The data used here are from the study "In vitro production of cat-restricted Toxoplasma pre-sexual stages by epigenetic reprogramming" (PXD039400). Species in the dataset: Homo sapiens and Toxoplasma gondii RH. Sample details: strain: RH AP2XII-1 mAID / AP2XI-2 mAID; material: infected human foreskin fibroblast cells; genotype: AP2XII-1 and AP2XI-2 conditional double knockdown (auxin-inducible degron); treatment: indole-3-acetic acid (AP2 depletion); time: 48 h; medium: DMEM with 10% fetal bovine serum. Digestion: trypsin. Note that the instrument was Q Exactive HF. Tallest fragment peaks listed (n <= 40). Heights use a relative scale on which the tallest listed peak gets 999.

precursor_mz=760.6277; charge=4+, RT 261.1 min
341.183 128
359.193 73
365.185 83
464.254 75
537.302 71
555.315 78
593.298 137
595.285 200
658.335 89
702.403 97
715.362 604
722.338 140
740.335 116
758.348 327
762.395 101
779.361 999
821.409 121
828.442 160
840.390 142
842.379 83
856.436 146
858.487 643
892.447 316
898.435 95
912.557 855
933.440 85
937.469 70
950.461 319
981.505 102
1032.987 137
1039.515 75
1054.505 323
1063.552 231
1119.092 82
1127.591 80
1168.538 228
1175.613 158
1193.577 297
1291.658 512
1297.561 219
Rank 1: SASLITLEC[+57.0215]ALQTHPNYTFIGEEVM[+15.9949]AK [90%]
Calculated monoisotopic mass: 3038.4729 Da; Error: +2.9 ppm; Explained intensity: 39%; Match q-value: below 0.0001; Protein: Pyrophosphate--fructose 6-phosphate 1-phosphotransferase (BN1205_067980, B9Q857); Protein positions: 312-338; Measured neutral mass: 3038.482 Da; Residues the ladder does not order: S1-L4, I5-Y17, M25-K27
Fragment annotation:
  341.183 b4-H2O
  359.193 b4
  365.185 y3
  464.254 y4
  555.315 b6-H2O
  593.298 y5
  715.362 y7-CH4SO
  722.338 y6
  779.361 y7
  828.442 y8-CH4SO
  892.447 y8
  950.461 b17++
  1039.515 y9
  1168.538 y20-H2O++